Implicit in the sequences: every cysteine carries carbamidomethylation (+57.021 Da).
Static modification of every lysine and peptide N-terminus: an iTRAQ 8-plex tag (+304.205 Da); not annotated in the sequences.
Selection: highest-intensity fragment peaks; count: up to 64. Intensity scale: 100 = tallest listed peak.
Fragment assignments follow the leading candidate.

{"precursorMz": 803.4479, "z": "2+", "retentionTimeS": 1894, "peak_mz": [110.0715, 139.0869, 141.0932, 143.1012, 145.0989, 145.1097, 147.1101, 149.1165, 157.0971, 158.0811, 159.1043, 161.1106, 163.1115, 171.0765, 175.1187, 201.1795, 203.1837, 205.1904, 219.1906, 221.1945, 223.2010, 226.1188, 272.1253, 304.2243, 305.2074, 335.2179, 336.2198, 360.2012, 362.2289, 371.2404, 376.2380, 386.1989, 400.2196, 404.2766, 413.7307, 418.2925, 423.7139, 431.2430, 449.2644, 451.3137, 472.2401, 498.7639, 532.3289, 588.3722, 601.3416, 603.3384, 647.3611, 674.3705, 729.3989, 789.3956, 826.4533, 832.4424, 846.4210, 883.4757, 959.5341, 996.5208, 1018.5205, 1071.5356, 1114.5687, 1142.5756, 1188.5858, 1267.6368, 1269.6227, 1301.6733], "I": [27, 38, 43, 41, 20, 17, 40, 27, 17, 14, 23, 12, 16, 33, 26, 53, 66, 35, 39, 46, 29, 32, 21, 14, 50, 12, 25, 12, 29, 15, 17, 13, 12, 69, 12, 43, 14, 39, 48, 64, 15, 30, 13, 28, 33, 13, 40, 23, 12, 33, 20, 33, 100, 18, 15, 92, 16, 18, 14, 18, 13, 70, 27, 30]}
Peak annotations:
- imm(H), 110.0715
- cleaved tag, 305.2074
- b1, 418.2925
- y1, 451.3137
- b2, 532.3289
- y2, 588.3722
- b3, 647.3611
- b5, 832.4424
- y5, 959.5341
- b6, 1018.5205
- y7, 1188.5858
ID: INDGQWHK (prob. 90%)
PTMs: only the fixed ones
Formula: C58[13C]14H112N20[15N]2O19
Calculated monoisotopic mass: 1604.8884 Da
Precursor error: -4.5 ppm
Intensity explained: 18%
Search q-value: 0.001
Measured neutral mass: 1604.881 Da

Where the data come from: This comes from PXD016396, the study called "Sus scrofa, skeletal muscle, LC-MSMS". Sample from Sus scrofa domesticus. The sample: run type: fraction series; strain: Duroc x Landrace x Large White crossbred; material: longissimus dorsi skeletal muscle; multiplexed diets: control (1.31% lysine), lysine deficiency (0.83% lysine), lysine rescue, pooled reference; fraction: 12. Enzyme: trypsin. MS instrument: Orbitrap Fusion | fragmentation: HCD.